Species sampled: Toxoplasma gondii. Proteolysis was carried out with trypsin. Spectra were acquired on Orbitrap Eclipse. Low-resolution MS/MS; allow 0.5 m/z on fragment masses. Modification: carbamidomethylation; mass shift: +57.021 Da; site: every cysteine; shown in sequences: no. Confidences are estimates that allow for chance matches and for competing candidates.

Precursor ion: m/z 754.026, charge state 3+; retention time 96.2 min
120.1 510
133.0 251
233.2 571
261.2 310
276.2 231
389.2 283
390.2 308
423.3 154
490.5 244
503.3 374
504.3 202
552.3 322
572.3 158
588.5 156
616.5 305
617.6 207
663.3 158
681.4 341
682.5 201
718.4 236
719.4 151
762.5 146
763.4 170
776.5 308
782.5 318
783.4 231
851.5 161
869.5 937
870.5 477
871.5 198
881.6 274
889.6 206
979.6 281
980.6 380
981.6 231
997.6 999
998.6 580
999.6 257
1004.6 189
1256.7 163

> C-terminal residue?
Arginine, symbol R.

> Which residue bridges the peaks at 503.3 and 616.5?
The gap amounts to 113.2; the matching residue is leucine or isoleucine (L/I) at residue mass 113.1.

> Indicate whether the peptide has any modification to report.
None.

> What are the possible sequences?
* FIELLCLDCVQSTEEFTR [99%]

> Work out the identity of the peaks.
120.1 -> Imm-F, 233.2 -> a2, 261.2 -> b2, 276.2 -> y2, 390.2 -> b3, 423.3 -> y3, 503.3 -> b4, 552.3 -> y4, 588.5 -> a5, 616.5 -> b5, 663.3 -> y5-H2O, 681.4 -> y5, 776.5 -> b6, 782.5 -> y6, 851.5 -> y7-H2O, 869.5 -> y7, 870.5 -> y7 13C, 889.6 -> b7, 979.6 -> y8-H2O, 997.6 -> y8, 998.6 -> y8 13C, 1004.6 -> b8, 1256.7 -> y10

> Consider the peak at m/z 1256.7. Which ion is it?
m/z 1256.7 = y10; the last 10 residues (CVQSTEEFTR), charge 1+.

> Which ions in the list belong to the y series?
y2, y3, y4, y5, y6, y7, y8 and y10.